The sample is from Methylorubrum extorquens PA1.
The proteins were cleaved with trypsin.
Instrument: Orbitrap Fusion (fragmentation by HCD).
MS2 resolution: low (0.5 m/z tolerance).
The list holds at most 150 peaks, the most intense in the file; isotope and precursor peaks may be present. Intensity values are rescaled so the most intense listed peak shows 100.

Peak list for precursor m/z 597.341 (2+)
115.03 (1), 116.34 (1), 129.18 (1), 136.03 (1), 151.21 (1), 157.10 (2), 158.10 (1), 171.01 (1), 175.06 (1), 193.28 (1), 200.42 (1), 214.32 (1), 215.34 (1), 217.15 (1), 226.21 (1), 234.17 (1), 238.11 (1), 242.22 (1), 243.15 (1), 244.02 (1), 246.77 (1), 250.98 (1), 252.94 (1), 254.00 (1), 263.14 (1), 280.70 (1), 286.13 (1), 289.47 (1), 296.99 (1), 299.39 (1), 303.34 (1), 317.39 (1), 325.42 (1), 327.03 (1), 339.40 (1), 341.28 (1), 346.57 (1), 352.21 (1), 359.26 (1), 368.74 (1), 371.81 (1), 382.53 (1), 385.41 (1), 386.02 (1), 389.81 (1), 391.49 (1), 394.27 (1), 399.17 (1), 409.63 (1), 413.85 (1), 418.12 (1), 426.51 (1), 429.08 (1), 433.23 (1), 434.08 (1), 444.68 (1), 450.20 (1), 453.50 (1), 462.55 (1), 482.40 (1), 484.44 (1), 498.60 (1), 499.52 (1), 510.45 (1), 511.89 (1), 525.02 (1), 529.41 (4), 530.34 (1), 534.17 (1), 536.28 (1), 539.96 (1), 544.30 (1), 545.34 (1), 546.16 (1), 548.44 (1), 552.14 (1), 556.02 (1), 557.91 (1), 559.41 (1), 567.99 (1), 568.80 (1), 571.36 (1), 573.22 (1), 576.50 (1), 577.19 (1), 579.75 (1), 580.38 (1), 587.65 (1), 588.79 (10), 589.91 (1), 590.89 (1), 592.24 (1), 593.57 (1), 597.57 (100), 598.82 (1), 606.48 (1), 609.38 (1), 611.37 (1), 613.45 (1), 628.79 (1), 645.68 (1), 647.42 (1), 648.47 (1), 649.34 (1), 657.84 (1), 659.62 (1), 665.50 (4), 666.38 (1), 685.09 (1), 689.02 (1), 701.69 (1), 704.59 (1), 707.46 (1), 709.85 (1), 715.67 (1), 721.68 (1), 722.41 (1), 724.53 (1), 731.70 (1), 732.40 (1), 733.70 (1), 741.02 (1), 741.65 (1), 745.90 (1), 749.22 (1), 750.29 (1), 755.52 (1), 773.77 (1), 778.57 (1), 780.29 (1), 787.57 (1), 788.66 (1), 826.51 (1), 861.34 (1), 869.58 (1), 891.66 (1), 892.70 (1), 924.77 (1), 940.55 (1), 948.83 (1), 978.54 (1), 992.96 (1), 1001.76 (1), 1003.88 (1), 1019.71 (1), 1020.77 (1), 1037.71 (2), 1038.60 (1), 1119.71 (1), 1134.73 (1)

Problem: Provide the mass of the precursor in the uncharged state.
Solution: Take the m/z, subtract 1.00728, multiply what remains by 2, and you get 1192.667 Da.

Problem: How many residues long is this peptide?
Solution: The peptide has 10 residues.

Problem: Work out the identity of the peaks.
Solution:
129.18	a(1)+
157.10	y(1)-H2O+
175.06	y(1)+
303.34	y(2)+
453.50	b(4)+
529.41	y(4)+
530.34	y(4)+ M+1
588.79	precursor-H2O++
647.42	b(6)-H2O+
665.50	b(6)+
666.38	b(6)+ M+1
741.65	y(6)+
778.57	b(7)+
869.58	y(7)+
891.66	b(8)+
892.70	b(8)+ M+1
940.55	y(8)+
1019.71	b(9)+
1020.77	b(9)+ M+1
1037.71	y(9)+
1038.60	y(9)+ M+1

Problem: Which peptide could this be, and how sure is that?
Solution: {"RPAQPDLIQR": "99%"}

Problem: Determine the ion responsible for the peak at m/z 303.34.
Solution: The ion y(2)+ gives the peak at m/z 303.34; it corresponds to the last 2 residues (QR), charge 1+.